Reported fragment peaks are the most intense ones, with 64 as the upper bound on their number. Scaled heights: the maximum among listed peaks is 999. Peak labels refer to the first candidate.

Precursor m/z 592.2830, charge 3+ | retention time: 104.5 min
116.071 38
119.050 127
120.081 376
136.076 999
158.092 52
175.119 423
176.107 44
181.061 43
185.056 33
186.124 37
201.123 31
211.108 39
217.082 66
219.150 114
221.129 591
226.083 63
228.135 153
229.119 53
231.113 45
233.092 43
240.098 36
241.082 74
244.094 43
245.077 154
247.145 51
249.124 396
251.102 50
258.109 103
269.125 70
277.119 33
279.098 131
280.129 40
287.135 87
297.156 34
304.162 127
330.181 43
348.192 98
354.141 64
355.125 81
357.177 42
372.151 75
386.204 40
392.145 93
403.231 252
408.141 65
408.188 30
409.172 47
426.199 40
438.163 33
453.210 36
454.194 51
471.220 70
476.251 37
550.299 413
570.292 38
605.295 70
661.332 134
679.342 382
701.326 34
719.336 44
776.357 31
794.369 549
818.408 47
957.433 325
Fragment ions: y1 +R 175.119, y2 +E 304.162, y3 +V 403.231, y4 +F 550.299, y5 +E 679.342, y6 +D 794.369, y7 +Y 957.433, b2 +TF 249.124, b3 +V 348.192, b4 +Q 476.251, b5 +E 605.295, b6 +N 719.336, b7 +V 818.408, y1-NH3 158.092, y2-NH3 287.135, y3-NH3 386.204, y5-H2O 661.332, y6-H2O 776.357, b2-H2O 231.113, b3-H2O 330.181, b6-H2O 701.326, a2 221.129, internal VE-CO 201.123, internal VE-H2O 211.108, internal DE-CO 217.082, internal FV-CO 219.150, internal EN-H2O 226.083, internal VQ 228.135, internal VE 229.119, internal QE-H2O 240.098, internal EN 244.094, internal DE 245.077, internal FV 247.145, internal YD-CO 251.102, internal QE 258.109, internal EF 277.119, internal YD 279.098, internal QEN-H2O 354.141, internal VQE 357.177, internal QEN 372.151, internal DEF 392.145, internal YDE 408.141, internal VQEN 471.220, immonium F 120.081, immonium Y 136.076
Best match: TFVQENVYDEFVER
Posterior probability: 99%
Calculated mass: 1773.8210 Da
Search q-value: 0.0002
Protein: Aldehyde dehydrogenase, mitochondrial (Aldh2, P47738)
Position in protein: 327-340
Precursor neutral mass: 1773.827 Da
Residues the ladder does not order: T1-F2

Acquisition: The sample comes from Mus musculus. Sample conditions: strain: C57BL/6J; material: isolated lung alveolar type 2 cells; genotype: wild type (WT/CreERT). Cleavage enzyme: trypsin. Fragment spectra were generated by HCD and measured on Q Exactive HF.